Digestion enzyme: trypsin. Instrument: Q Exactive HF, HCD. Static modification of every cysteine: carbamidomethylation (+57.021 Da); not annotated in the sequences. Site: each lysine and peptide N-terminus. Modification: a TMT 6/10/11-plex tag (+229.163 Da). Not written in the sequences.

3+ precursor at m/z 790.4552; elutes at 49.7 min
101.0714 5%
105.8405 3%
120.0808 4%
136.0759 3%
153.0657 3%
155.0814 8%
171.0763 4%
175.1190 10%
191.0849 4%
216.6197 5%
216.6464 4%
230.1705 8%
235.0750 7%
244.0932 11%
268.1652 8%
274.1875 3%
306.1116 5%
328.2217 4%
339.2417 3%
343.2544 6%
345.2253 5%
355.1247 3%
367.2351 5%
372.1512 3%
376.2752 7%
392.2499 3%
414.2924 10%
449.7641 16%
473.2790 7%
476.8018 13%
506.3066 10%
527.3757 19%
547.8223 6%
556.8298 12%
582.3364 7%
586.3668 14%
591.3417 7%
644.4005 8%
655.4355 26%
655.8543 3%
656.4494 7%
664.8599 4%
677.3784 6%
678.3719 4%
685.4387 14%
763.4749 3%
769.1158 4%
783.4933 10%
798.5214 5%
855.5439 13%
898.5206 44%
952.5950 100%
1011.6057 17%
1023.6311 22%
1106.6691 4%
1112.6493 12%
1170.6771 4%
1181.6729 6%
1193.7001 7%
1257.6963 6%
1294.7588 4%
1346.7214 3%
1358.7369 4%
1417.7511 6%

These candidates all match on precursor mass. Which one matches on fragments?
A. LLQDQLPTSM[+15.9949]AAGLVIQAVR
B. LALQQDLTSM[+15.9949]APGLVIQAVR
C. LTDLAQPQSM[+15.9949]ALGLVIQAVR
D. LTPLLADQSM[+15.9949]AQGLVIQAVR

(B)

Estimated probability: 0.99
Annotated peaks: [(175.1190, "y1"), (274.1875, "y2"), (345.2253, "y3"), (473.2790, "y4"), (586.3668, "y5"), (685.4387, "y6"), (798.5214, "y7"), (855.5439, "y8"), (952.5950, "y9"), (476.8018, "y9^2+"), (1023.6311, "y10"), (1170.6771, "y11"), (1257.6963, "y12"), (1358.7369, "y13"), (343.2544, "b1"), (414.2924, "b2"), (527.3757, "b3"), (655.4355, "b4"), (783.4933, "b5"), (898.5206, "b6"), (1011.6057, "b7"), (1112.6493, "b8"), (1346.7214, "b10"), (1417.7511, "b11"), (1106.6691, "y11-64"), (1193.7001, "y12-64"), (1181.6729, "b9-18"), (769.1158, "precursor-64^3+"), (155.0814, "PG internal"), (235.0750, "SM[+15.9949] internal"), (244.0932, "QD internal"), (268.1652, "PGL internal"), (306.1116, "SM[+15.9949]A internal"), (367.2351, "PGLV internal"), (372.1512, "QQD internal"), (101.0714, "Q immonium"), (230.1705, "whole tag")]